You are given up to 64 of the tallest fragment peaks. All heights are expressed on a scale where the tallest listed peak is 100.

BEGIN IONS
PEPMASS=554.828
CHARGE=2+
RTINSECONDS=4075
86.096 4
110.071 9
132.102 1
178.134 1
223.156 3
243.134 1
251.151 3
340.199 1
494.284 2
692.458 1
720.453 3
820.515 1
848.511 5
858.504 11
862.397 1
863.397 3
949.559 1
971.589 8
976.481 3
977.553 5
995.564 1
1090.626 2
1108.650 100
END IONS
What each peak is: 132.102 (y1 +L), 858.504 (y7), 971.589 (y8 +L), 251.151 (b2 +HL), 494.284 (b4 +SR), 720.453 (b6 +IL), 848.511 (b7 +Q), 977.553 (b8 +E), 243.134 (y2-18), 223.156 (a2), 692.458 (a6), 820.515 (a7), 949.559 (a8), 1108.650 (prec), 86.096 (immonium L/I), 110.071 (immonium H)
Likeliest peptide: HLSRILQEL
Confidence in the match: 80%
Next best: HISRLLQEL (confidence 20%)

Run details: Derived from Homo sapiens. Recorded for this sample: run type: fraction series; strain: SK-N-MC expressing HLA-A*02:01; material: cells; health: Ewing sarcoma; treatment: untreated; extract: HLA class I peptides (bb7.2 immunoprecipitation); fraction: 6. The samples were not digested with a protease. The experiment used Orbitrap Fusion as its mass spectrometer.